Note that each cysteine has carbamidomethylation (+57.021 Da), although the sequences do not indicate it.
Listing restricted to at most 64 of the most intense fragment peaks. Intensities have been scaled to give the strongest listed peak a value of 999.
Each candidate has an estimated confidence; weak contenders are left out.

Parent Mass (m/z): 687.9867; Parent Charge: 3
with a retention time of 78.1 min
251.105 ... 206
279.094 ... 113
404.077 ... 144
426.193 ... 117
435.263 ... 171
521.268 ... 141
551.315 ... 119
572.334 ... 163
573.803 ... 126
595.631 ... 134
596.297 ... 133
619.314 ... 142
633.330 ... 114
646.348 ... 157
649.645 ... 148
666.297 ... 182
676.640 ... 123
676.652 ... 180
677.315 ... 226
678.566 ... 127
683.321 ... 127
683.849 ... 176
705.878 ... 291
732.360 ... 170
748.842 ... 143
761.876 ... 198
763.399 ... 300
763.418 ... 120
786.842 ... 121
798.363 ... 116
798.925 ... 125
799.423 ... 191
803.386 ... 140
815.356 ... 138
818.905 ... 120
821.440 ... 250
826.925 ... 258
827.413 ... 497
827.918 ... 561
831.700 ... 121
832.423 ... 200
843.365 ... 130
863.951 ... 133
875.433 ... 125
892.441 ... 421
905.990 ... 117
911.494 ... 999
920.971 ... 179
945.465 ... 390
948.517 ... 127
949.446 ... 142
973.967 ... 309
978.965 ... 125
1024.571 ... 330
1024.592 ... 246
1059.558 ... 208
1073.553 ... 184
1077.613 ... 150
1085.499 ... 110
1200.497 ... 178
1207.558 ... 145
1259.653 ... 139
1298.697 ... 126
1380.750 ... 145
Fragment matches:
435.263 y3
572.334 y4
732.360 y5
1073.553 y8
705.878 y11++
826.925 y13++
892.441 y14++
973.967 y15++
649.645 y15+++
279.094 b2
1200.497 b10-NH3
251.105 a2
Peptide: DYMNQLSHEVLCHIFR (99%)
Modified residues: only the fixed ones; Error: -8.6 ppm; Order not shown by the fragments: N4-Q5, L6-H8, E9-L11, I14-R16

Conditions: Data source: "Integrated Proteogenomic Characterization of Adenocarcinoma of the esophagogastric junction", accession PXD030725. Origin (species): Homo sapiens. Conditions of this sample: material: esophagogastric junction tissue. Digestion was done with trypsin. The spectra were recorded on autoflex.